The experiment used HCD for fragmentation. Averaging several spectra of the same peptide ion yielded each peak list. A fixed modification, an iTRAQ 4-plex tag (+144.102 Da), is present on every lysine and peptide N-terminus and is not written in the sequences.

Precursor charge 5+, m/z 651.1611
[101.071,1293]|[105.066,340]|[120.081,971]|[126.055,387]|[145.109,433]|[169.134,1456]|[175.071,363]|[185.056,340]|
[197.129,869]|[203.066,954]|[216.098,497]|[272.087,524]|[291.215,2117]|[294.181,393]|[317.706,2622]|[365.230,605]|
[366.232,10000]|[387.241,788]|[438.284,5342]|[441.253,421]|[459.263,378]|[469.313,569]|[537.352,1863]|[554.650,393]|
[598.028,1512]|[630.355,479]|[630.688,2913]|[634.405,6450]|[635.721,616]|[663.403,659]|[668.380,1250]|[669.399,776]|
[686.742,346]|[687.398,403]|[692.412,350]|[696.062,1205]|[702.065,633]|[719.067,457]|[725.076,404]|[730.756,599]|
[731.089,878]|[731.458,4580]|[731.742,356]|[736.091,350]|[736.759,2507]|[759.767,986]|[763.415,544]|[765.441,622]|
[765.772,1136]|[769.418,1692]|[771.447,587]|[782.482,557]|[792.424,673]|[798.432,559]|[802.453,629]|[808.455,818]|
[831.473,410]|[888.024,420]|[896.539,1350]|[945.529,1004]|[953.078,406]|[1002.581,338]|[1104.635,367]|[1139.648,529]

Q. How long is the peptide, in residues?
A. 24 amino acid residues.

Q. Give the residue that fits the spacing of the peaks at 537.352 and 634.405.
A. With a residue mass of 97.053, proline (P) matches the gap of 97.053.

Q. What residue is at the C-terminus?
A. Lysine (K)

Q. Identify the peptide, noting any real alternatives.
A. KVPRVS[Phospho]LERLDLDLTSDSQPPVFK (prob. 99%)

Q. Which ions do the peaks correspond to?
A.
y5²⁺: 366.23
y4: 634.41
y2: 438.28
y5: 731.46
b13³⁺: 630.69
y4²⁺: 317.71
y1: 291.22
y3: 537.35
b17³⁺: 769.42
int VP-CO: 169.13
b13-H3PO4²⁺: 896.54
imm(Q): 101.07
b14³⁺: 668.38
b13²⁺: 945.53
imm(F): 120.08
int SD: 203.07
int VP: 197.13
b15³⁺: 702.07
b10-NH3²⁺: 765.44
b6-H3PO4²⁺: 469.31
b18³⁺: 798.43
b11-H3PO4²⁺: 782.48
int SQ: 216.10
b8-H2O²⁺: 630.36
cleaved tag: 145.11
int PPVF: 441.25
b11²⁺: 831.47
b14-H3PO4²⁺: 953.08
int PPV: 294.18
b11³⁺: 554.65
b17-H3PO4²⁺: 1104.64
int SD-CO: 175.07
int SD-H2O: 185.06

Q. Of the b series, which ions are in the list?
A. b11, b13, b14, b15, b17 and b18.

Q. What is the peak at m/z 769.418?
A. Ion b17³⁺ is the peak at m/z 769.418: the first 17 residues (KVPRVSLERLDLDLTSD), charge 3+.